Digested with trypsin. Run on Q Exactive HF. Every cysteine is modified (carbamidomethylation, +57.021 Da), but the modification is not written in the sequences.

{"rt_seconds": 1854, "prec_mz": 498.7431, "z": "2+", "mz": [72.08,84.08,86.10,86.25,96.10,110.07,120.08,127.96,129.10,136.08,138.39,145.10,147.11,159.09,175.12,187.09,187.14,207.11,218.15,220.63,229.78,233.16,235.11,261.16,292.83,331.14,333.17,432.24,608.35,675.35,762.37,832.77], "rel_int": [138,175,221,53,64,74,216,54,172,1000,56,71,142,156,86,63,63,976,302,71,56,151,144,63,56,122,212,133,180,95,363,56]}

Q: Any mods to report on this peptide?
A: Modifications to report: none.

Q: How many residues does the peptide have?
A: The peptide is 9 residues long.

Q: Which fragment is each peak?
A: 72.08: imm V, 84.08: imm K-NH3, 129.10: y1-H2O+, 136.08: imm Y, 147.11: y1+, 159.09: imm W, 207.11: a2+, 218.15: y2+, 235.11: b2+, 331.14: internal-SGW, 333.17: y3+, 432.24: y4+, 675.35: y6+, 762.37: y7+

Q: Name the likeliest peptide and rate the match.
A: AYSGWVDAK
Estimated probability: 99%
Close rivals: none close

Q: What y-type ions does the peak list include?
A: y1, y2, y3, y4, y6 and y7.

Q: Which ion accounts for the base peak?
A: m/z 136.08 is labelled imm Y, which refers to the immonium ion of tyrosine.

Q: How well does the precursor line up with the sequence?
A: The calculated m/z is 498.7429, so the error is +0.4 ppm.

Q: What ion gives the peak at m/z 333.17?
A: Identity of m/z 333.17: y3+ - the last 3 residues (DAK), charge 1+.